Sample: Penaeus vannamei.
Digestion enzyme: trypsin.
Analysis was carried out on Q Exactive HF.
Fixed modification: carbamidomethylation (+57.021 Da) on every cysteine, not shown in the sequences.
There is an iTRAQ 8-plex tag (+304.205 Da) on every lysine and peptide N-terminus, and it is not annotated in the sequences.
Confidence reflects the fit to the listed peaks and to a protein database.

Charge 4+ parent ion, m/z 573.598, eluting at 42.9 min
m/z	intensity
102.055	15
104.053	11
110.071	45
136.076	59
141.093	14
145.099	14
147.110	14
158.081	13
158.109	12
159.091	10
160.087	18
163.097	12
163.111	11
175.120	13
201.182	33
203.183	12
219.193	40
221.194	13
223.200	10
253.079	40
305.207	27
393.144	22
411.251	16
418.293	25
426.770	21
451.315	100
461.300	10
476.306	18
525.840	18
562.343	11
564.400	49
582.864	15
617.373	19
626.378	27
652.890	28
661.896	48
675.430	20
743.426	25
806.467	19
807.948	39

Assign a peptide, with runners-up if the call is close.
1. KDVVNSAYEIIK (prob. 0.99)

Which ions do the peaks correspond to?
451.315 y1 +K | 564.400 y2 +I | 426.770 b2++ +KD | 476.306 b3++ +V | 525.840 b4++ +V | 582.864 b5++ +N | 626.378 b6++ +S | 661.896 b7++ +A | 743.426 b8++ +Y | 807.948 b9++ +E | 617.373 b6-H2O++ | 652.890 b7-H2O++ | 102.055 Imm-E | 136.076 Imm-Y

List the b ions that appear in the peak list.
b2, b3, b4, b5, b6, b7, b8 and b9.

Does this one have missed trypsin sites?
missed=1; after K1.

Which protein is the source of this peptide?
L-lactate dehydrogenase (I1SSL3), residues 232 to 243; it is shared, with other genes numbering 1.

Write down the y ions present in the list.
y1 and y2.